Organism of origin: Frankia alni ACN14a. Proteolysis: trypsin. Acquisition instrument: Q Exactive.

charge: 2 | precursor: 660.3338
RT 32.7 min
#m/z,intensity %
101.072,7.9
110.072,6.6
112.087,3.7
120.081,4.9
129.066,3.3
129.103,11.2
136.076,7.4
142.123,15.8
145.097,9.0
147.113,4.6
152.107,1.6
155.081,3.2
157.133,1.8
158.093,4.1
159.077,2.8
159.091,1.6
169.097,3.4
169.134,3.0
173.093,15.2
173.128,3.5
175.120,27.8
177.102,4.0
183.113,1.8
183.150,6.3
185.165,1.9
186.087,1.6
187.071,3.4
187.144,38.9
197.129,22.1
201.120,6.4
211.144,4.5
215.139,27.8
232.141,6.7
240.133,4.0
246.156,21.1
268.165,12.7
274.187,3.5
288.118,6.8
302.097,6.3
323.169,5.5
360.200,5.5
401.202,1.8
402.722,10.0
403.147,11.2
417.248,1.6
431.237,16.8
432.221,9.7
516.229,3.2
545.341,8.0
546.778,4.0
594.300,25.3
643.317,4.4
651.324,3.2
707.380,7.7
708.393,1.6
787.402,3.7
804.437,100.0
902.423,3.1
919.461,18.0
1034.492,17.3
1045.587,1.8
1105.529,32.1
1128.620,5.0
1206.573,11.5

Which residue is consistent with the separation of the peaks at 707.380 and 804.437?
Between the peaks lies a gap of 97.057, matching proline (P), for which the residue mass is 97.053.

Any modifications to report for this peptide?
None.

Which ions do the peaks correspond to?
101.07,immonium Q
112.09,immonium R-NH3
136.08,immonium Y
145.10,int(TA-CO)
155.08,int(TA-H2O)
158.09,y1-NH3
159.08,int(AD-CO)
173.09,int(TA)
175.12,y1
183.15,int(PI-CO)
186.09,int(QG)
187.07,int(AD)
187.14,a2
197.13,b2-H2O
211.14,int(PI)
215.14,b2
232.14,y2
268.17,b3-H2O
288.12,int(TAD)
302.10,int(ADD)
360.20,y3
401.20,b4
402.72,y7^2
403.15,int(TADD)
431.24,y4
516.23,b5
594.30,y5
651.32,p-H2O^2
707.38,y6
787.40,y7-NH3
804.44,y7
919.46,y8
1034.49,y9
1105.53,y10
1206.57,y11

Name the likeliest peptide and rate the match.
ITADDPIYAQGR (very strong, 99%)

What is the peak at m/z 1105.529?
Identity of m/z 1105.529: y10 - the last 10 residues (ADDPIYAQGR), charge 1+.